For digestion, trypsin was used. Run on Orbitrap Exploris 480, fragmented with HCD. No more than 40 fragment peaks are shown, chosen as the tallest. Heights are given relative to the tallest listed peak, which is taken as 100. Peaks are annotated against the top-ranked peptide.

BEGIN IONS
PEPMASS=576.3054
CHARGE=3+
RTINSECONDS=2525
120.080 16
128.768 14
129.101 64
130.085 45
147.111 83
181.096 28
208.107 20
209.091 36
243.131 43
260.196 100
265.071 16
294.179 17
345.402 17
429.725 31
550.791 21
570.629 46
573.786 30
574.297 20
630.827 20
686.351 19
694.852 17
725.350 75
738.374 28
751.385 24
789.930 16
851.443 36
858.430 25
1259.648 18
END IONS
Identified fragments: 147.11 -> y(1)+ +K, 260.20 -> y(2)+ +I, 851.44 -> y(7)+, 573.79 -> y(10)++ +TGH, 1259.65 -> y(11)+ +L, 694.85 -> y(12)++ +E, 751.39 -> y(13)++ +L, 129.10 -> y(1)-H2O+, 130.09 -> y(1)-NH3+, 208.11 -> b(2)-H2O+, 209.09 -> b(2)-NH3+, 858.43 -> b(8)-H2O+, 429.73 -> b(8)-H2O++, 550.79 -> b(10)-H2O++, 725.35 -> b(13)-H2O++, 570.63 -> precursor-NH3+++, 243.13 -> internal LE, 120.08 -> immonium F
Top candidate: QPLELTGHLESFDIK (99%)
Elemental formula: C78H123N19O25 | Calculated monoisotopic mass: 1725.8938 Da | Precursor mass error: +0.4 ppm | Intensity explained: 79% | Bonds covered: 7 of 14 | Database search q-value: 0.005 | Residues the ladder does not order: Q1-P2, T6-H8, L9-D13